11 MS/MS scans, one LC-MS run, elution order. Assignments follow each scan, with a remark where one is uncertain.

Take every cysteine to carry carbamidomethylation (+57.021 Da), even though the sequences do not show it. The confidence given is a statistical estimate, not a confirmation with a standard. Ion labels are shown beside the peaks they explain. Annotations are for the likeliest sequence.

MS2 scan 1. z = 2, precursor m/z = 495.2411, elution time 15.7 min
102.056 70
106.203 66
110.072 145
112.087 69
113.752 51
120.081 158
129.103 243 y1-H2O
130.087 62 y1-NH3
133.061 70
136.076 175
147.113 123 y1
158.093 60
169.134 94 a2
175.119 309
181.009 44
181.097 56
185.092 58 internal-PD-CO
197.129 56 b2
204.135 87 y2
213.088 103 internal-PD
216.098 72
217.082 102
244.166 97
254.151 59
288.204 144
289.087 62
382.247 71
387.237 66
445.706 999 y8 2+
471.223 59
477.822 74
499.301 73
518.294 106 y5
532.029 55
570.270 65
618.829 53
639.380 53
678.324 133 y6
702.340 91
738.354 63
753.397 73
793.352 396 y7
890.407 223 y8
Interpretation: VPDCINSGK
Match confidence: 99%
Calculated mass: 988.4648 Da; Mass error: +2.9 ppm; Organism: Mycobacterium tuberculosis

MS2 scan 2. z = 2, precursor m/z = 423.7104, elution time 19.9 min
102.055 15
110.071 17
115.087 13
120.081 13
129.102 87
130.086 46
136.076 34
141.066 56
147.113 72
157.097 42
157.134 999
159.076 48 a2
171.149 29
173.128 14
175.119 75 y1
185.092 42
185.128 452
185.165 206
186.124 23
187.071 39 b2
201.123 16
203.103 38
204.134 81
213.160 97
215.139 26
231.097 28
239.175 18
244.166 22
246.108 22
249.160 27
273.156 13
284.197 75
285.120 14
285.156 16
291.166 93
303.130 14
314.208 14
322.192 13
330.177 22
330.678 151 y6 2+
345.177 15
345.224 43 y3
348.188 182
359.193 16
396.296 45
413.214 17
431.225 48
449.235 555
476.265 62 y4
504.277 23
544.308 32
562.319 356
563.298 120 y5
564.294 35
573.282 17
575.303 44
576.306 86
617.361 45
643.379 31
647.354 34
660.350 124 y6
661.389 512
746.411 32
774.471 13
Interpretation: ADPSMGIR
Match confidence: 90%
Calculated mass: 845.4065 Da; Mass error: -0.3 ppm; Organism: Mycobacterium tuberculosis
Likely interfering peptide: AIVITGSGK, 2+, precursor 423.26. Ions: 147.113 -> y1; 185.128 -> b2; 204.134 -> y2; 284.197 -> b3; 291.166 -> y3; 348.188 -> y4; 449.235 -> y5; 562.319 -> y6; 661.389 -> y7; 774.471 -> y8

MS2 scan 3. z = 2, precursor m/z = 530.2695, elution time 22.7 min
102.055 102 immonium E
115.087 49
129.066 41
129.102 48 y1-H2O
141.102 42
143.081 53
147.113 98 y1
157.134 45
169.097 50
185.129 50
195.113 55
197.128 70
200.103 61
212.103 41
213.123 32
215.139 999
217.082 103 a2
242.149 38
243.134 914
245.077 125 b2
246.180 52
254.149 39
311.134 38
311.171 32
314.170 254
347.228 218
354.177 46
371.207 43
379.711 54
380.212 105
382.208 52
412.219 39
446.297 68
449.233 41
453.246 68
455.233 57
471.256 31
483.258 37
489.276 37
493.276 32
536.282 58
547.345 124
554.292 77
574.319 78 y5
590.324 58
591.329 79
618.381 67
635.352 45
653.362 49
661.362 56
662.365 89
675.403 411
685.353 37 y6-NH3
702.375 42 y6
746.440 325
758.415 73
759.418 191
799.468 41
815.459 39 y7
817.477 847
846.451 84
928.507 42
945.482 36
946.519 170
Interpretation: DELQAQIDK
Match confidence: 90%
Calculated mass: 1058.5244 Da; Mass error: +0.0 ppm
Likely interfering peptide: LEAAGATVTVK, 2+, precursor 530.31. Ions: 243.134 -> b2; 246.180 -> y2; 314.170 -> b3; 347.228 -> y3; 446.297 -> y4; 547.345 -> y5; 618.381 -> y6; 675.403 -> y7; 746.440 -> y8; 817.477 -> y9; 946.519 -> y10

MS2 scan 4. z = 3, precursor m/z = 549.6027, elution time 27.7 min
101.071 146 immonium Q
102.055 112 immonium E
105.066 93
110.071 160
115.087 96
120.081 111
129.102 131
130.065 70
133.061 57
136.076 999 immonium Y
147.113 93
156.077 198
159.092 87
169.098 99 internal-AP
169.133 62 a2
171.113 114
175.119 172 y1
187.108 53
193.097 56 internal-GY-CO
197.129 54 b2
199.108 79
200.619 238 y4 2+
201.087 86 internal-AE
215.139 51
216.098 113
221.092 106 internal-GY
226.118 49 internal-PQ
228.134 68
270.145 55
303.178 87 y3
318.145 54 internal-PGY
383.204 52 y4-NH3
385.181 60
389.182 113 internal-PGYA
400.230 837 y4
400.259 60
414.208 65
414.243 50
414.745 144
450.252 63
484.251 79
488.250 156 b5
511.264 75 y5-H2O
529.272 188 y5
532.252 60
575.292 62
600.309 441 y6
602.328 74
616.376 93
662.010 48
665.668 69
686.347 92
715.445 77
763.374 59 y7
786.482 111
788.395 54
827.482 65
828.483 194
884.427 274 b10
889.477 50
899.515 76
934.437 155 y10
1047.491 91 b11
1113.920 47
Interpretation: VPGYAPQGGGYAEPAGR
Match confidence: 99%
Calculated mass: 1645.7849 Da; Mass error: +0.9 ppm; Organism: Mycobacterium tuberculosis

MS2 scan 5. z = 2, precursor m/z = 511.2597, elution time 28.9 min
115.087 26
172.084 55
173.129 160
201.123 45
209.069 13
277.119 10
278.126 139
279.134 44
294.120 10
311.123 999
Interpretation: VLM[Oxidation]MELNR
Match confidence: 35%
Competing matches: VLMM[Oxidation]ELNR, probability 25%
The peaks do not settle the modification site.

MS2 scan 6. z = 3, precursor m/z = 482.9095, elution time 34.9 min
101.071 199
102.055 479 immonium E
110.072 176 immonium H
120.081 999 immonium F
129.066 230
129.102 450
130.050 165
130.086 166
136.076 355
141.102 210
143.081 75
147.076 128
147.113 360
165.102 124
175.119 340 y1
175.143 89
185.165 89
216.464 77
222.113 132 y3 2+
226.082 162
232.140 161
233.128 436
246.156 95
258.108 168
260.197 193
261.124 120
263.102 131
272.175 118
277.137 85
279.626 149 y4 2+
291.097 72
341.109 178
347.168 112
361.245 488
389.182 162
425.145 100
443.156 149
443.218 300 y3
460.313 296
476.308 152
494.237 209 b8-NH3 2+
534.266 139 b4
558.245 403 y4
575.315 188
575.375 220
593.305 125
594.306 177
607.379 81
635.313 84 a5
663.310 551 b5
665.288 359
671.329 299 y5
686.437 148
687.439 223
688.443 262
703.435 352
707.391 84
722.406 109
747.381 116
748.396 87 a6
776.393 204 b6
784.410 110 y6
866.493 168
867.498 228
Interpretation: RFETELLDHMR
Match confidence: 99%
Calculated mass: 1445.7085 Da; Mass error: -1.3 ppm; Organism: Mycobacterium tuberculosis

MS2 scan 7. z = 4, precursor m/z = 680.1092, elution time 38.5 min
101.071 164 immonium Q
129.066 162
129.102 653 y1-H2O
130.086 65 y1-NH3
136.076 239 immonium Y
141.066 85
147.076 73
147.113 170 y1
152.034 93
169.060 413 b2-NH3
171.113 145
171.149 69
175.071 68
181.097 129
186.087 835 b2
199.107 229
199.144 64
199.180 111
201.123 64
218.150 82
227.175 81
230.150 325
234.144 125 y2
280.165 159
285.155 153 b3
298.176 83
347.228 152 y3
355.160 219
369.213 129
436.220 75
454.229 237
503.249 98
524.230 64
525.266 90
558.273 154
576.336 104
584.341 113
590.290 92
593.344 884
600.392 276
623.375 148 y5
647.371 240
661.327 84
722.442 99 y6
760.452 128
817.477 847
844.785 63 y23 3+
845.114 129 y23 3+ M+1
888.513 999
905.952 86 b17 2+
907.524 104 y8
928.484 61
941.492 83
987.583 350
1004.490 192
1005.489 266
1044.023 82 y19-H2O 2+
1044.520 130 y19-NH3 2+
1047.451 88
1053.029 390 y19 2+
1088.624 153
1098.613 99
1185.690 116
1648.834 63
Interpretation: GQVVTKPGTTTPHTEFEGQVYILSK
Match confidence: 90%
Calculated mass: 2716.4072 Da; Mass error: +0.2 ppm; Organism: Mycobacterium tuberculosis

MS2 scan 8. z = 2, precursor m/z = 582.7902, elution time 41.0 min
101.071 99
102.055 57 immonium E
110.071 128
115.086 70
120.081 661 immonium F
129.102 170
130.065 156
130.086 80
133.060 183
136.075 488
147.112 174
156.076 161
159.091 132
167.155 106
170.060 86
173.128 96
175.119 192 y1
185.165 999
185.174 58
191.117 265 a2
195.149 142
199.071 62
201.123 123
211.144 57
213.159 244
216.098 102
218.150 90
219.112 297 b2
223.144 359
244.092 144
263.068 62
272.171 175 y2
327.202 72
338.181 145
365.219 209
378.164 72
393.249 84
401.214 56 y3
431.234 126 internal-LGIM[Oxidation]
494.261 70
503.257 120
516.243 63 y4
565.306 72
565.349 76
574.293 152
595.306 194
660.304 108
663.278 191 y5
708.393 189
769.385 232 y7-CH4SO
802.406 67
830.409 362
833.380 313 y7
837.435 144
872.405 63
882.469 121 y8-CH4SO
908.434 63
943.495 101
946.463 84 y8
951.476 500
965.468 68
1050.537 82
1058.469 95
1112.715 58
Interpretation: FALGIM[Oxidation]DEPR
Match confidence: 99%
Calculated mass: 1163.5645 Da; Mass error: +1.2 ppm; Organism: Mycobacterium tuberculosis

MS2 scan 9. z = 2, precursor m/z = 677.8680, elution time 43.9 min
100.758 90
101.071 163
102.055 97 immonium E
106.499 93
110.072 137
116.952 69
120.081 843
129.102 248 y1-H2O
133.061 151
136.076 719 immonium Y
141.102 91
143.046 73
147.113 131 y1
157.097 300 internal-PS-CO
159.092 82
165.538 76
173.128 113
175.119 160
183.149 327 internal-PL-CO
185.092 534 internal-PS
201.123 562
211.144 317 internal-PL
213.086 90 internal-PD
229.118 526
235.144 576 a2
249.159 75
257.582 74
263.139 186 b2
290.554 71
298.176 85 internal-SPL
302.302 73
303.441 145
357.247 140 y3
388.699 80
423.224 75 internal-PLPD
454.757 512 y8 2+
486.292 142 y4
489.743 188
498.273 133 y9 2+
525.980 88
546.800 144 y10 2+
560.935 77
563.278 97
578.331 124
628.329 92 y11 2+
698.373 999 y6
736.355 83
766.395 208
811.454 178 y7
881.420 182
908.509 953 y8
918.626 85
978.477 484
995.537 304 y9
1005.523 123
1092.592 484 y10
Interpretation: VYPSPLPDEPLK
Match confidence: 99%
Calculated mass: 1353.7180 Da; Mass error: +2.5 ppm; Organism: Mycobacterium tuberculosis

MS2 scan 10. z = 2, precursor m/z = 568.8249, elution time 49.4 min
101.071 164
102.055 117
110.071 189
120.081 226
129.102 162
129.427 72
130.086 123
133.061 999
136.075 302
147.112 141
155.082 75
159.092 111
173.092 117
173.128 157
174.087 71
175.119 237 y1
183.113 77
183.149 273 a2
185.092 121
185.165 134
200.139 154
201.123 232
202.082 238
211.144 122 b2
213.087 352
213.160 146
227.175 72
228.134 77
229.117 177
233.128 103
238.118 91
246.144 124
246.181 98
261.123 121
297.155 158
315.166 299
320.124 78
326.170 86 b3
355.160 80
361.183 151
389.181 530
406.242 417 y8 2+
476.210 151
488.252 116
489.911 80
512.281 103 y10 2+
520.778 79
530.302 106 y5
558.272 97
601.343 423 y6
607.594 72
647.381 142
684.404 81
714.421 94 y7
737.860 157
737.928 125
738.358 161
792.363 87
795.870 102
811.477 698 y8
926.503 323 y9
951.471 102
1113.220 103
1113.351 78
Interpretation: IPDPIAALGNR
Match confidence: 99%
Calculated mass: 1135.6350 Da; Mass error: +0.3 ppm; Organism: Mycobacterium tuberculosis

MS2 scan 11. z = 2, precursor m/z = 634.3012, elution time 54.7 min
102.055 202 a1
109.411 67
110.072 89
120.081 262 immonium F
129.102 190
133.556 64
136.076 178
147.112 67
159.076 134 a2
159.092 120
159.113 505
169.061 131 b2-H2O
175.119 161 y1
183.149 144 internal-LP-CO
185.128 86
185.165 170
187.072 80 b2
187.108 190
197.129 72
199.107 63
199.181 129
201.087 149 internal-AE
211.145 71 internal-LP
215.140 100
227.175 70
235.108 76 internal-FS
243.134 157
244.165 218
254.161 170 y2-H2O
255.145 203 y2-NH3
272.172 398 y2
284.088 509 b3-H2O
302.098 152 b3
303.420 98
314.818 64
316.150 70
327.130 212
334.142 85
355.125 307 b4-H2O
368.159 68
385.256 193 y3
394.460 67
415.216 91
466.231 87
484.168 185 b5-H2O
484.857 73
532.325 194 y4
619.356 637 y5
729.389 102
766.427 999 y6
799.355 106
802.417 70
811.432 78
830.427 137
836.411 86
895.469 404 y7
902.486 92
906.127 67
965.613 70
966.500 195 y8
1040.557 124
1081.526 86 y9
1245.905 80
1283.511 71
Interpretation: EGDAEFSFLPR
Match confidence: 99%
Calculated mass: 1266.5881 Da; Mass error: -0.2 ppm; Organism: Mycobacterium tuberculosis

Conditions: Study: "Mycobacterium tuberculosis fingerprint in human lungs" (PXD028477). Species in the dataset: Homo sapiens and Mycobacterium tuberculosis H37Rv. EBC lyophilised; 35 µg protein in 5% SDS, TCEP/chloroacetamide, S-Trap trypsin digestion; nanoLC C18 50 cm, 60 min gradient, Q Exactive HF-X DDA top12 HCD; Mascot search against human and M. tuberculosis H37Rv. Sample details: material: exhaled breath condensate; extract: total protein, trypsin digest. Cleaved with trypsin. Note that the instrument was Q Exactive HF-X.